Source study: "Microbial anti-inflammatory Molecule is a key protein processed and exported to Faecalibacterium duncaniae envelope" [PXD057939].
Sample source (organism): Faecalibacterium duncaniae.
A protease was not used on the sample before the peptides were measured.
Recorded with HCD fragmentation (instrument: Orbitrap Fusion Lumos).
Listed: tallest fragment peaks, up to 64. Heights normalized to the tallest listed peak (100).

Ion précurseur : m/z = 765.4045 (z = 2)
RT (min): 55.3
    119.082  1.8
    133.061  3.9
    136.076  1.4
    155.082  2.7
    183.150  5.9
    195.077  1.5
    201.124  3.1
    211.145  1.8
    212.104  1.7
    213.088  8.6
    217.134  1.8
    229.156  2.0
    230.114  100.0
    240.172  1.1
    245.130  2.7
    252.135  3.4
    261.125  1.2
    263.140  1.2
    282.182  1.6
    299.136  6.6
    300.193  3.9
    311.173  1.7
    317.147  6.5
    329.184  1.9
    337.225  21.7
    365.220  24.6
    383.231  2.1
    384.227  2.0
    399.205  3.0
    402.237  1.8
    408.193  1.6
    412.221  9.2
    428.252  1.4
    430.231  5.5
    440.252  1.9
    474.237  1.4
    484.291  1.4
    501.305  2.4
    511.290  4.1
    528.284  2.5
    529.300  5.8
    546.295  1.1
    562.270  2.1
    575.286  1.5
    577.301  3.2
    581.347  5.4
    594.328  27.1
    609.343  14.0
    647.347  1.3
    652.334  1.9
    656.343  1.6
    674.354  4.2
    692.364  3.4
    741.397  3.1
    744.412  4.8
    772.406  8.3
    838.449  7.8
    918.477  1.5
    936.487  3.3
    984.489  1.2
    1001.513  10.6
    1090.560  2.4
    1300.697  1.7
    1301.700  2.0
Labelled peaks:
b2	230.114
y6	594.328
int. PGPI	365.220
int. PFPGPI	609.343
y9	1001.513
b4-H2O	412.221
b2-NH3	213.088
y8	838.449
b3-H2O	299.136
b3	317.147
int. PI-CO	183.150
b5	529.300
b4	430.231
b6-H2O	674.354
b5-H2O	511.290
int. SLV	300.193
y1	133.061
int. PGP	252.135
b6	692.364
b8	936.487
y6-NH3	577.301
y7	741.397
int. SL	201.124
int. PFPG	399.205
int. PG	155.082
int. PF	245.130
b10	1090.560
a5	501.305
b12 13C	1301.700
int. QSL	329.184
y4	440.252
a4	402.237
int. PF-CO	217.134
int. PI	211.145
int. QSL-H2O	311.173
b2-H2O	212.104
b12	1300.697
int. YPF	408.193
int. SLV-H2O	282.182
b8-H2O	918.477
int. QSLV	428.252
Y immonium	136.076
y9-NH3	984.489
int. YP	261.125
int. VY	263.140
Sequence: TQSLVYPFPGPIPN (0.99)
PTMs: none; Backbone bonds with an ion: 10 of 13; Source protein: Beta-casein (CSN2, P02666); Order not fixed by the main ion series: T1-Q2, P9-G10, P11-I12